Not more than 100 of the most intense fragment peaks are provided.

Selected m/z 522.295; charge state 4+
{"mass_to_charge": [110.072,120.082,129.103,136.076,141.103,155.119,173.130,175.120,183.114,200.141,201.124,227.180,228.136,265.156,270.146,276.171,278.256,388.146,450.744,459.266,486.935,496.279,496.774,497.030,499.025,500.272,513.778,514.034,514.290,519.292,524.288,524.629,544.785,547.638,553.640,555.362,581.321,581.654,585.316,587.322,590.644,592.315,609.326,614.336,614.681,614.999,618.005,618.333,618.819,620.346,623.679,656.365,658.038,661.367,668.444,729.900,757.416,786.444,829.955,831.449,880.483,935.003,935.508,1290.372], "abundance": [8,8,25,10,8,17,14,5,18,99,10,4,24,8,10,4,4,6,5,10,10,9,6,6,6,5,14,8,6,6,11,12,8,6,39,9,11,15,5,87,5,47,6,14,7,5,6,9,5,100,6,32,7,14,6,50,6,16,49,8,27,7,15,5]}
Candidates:
#1 NIVTSLFKHERIETTAAR	almost certain, 99%
PTMs: none
Calculated mass: 2085.1331 Da
Matched intensity: 68%
Bonds covered: 12 of 17
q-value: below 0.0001
Organism: Acididesulfobacillus acetoxydans
Order not fixed by the main ion series: H9-E10, R11-E13, T14-A16
Matched peaks:
175.120  y1
519.292  y5
459.266  y8²⁺
592.315  y10²⁺
656.365  y11²⁺
729.900  y12²⁺
486.935  y12³⁺
786.444  y13²⁺
524.629  y13³⁺
829.955  y14²⁺
553.640  y14³⁺
880.483  y15²⁺
587.322  y15³⁺
620.346  y16³⁺
658.038  y17³⁺
228.136  b2
585.316  b10²⁺
614.336  b16³⁺
200.141  a2
173.130  VT-CO internal
183.114  VT-H2O internal
201.124  VT internal
276.171  FK internal
110.072  immonium H
120.082  immonium F

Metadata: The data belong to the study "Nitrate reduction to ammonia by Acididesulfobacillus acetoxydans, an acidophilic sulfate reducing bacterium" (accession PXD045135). This sample is of Acididesulfobacillus acetoxydans origin. The digest was prepared with trypsin. Instrument: Orbitrap Exploris 480 (fragmentation by HCD).